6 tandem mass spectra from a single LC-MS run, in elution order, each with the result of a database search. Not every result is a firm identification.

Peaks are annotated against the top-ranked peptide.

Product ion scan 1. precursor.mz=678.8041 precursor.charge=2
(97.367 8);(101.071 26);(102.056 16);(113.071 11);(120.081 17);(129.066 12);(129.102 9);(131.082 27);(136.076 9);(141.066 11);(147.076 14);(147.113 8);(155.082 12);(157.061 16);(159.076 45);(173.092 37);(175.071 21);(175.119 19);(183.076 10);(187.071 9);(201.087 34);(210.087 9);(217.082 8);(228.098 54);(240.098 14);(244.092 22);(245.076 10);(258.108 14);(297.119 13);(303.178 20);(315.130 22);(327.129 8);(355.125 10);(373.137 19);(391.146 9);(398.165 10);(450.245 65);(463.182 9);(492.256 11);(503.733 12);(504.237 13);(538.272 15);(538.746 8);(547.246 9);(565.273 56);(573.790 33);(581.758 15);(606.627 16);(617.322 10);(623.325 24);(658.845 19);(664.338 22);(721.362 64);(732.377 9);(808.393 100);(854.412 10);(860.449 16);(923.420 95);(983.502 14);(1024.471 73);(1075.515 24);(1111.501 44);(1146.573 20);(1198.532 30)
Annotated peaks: y1+ (175.12); y2+ (303.18); y3+ (450.25); y4+ (565.27); b2+ (245.08); a1+ (102.06); a2+ (217.08); Q immonium (101.07); F immonium (120.08)
Plausible peptides:
1. [Acetyl]-SDFDALTDFQR	0.30

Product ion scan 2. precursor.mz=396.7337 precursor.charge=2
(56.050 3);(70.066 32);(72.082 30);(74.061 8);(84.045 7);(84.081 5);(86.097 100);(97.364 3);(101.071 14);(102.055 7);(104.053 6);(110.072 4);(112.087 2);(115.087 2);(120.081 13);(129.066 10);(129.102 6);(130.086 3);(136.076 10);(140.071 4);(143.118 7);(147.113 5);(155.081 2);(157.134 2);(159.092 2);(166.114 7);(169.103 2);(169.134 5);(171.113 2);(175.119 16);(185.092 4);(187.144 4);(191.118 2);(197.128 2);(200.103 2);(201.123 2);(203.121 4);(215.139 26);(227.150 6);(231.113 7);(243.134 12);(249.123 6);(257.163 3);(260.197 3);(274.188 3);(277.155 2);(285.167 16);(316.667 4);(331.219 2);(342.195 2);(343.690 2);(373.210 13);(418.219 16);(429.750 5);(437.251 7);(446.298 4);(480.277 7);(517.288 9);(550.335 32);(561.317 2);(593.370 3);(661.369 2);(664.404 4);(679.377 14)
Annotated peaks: y1+ (147.11); y2+ (260.20); y4+ (446.30); y5+ (593.37); y6+ (664.40); b2+ (129.07); b3+ (200.10); y1-H2O+ (129.10); y1-NH3+ (130.09); y4-NH3++ (215.14); a2+ (101.07); V immonium (72.08); K-NH3 immonium (84.08); L/I immonium (86.10); F immonium (120.08)
Plausible peptides:
1. GAAFSVLK	0.70

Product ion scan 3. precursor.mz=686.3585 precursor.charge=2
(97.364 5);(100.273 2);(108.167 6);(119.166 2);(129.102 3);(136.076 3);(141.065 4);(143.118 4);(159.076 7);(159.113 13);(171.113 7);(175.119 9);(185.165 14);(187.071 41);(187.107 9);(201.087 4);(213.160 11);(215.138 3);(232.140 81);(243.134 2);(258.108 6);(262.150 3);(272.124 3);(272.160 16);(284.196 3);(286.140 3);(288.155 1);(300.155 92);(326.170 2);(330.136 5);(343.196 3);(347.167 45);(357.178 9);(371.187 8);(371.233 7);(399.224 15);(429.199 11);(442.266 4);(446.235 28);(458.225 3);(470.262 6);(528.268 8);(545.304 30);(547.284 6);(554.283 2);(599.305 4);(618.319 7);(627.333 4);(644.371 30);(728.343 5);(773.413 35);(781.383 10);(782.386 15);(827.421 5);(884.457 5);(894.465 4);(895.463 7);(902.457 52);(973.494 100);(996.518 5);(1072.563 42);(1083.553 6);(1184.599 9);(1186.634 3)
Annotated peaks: -
Plausible peptides: no peptide assigned
Several fragments fit a peptide of similar m/z: SVTSTLYAGVESR (2+), giving y1+ (175.12); b2+ (187.11); y2+ (262.15); b3+ (288.16); y5+ (547.28); y6+ (618.32); y7+ (781.38); y8+ (894.47)

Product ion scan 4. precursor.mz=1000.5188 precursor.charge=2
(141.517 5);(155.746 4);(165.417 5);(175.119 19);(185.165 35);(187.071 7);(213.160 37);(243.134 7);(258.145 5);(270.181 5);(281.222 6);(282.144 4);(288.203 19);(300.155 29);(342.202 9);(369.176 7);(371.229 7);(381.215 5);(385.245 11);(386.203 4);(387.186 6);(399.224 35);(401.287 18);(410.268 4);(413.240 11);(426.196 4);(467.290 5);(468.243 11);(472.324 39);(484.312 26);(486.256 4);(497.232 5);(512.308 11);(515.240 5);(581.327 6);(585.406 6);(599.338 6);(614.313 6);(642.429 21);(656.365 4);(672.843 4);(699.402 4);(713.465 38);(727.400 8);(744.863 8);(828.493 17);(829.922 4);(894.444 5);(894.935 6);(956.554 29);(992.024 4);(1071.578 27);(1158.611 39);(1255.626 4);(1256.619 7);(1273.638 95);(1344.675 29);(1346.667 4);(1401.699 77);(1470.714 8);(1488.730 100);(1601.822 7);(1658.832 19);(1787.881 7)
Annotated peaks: y1+ (175.12); y2+ (288.20); y3+ (401.29); y4+ (472.32); y5+ (585.41); y6+ (642.43); y7+ (713.47); y8+ (828.49); y9+ (956.55); y10+ (1071.58); y11+ (1158.61); b2+ (213.16); b3+ (342.20); b4+ (399.22); b5+ (512.31); b6+ (599.34); b7+ (656.37); b8+ (727.40); y12-NH3+ (1255.63); y15-NH3+ (1470.71); b4-H2O+ (381.22); b6-H2O+ (581.33); a2+ (185.17); a4+ (371.23); a5+ (484.31); a8+ (699.40); EG internal (187.07); LE internal (243.13); GLS internal (258.15); LEG-H2O internal (282.14); LEG internal (300.16); EGLS internal (387.19); LEGL internal (413.24); y12-NH3+ M+1 (1256.62)
Plausible peptides:
1. VLEGLSGANSDQDAGIAIIR selected as M+1	0.90
Monoisotopic mass: 1998.0382 Da
Intensity explained: 55%

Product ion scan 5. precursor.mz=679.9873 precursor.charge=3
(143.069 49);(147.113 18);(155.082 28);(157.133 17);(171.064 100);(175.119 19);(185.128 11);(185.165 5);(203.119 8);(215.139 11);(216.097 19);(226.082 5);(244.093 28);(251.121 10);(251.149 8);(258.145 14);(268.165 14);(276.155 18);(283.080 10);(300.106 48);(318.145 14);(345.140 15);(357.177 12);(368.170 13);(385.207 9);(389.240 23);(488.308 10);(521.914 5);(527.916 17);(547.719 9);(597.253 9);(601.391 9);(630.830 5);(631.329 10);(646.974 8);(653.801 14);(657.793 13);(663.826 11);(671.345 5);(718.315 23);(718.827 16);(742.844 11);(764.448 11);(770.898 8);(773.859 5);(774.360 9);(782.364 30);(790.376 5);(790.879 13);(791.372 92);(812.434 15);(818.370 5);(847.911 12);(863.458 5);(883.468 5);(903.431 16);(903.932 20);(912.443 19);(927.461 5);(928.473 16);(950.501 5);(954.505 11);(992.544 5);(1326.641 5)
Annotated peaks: -
Plausible peptides: none found
Several fragments fit a peptide of similar m/z: ALEALTLGEDAAASSGVHLGR (3+), giving y1+ (175.12); b2+ (185.13); b4+ (385.21); y8+ (812.43); y9+ (883.47); y10+ (954.51); y14+ (1326.64)

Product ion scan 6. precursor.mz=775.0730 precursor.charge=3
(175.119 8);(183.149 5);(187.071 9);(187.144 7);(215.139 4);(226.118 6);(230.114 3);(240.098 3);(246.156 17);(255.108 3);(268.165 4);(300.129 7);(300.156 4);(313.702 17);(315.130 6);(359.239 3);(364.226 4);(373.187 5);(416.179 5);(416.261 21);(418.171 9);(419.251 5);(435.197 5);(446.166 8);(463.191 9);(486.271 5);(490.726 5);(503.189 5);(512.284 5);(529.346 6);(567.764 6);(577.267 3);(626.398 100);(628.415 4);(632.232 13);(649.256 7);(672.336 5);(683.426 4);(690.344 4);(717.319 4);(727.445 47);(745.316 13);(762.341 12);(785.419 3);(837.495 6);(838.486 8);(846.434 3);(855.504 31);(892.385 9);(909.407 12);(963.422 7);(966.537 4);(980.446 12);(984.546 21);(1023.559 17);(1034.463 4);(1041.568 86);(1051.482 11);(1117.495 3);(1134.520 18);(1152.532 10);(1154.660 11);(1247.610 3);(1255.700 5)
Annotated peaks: -
Plausible peptides: no reliable match

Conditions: Organism(s): Paracoccus denitrificans SD1. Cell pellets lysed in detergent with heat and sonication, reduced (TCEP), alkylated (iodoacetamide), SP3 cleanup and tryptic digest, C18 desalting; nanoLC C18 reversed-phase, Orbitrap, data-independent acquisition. The sample: material: cells. Cleavage enzyme: trypsin. For these measurements the instrument was Orbitrap Exploris 480 and fragmentation was done by HCD.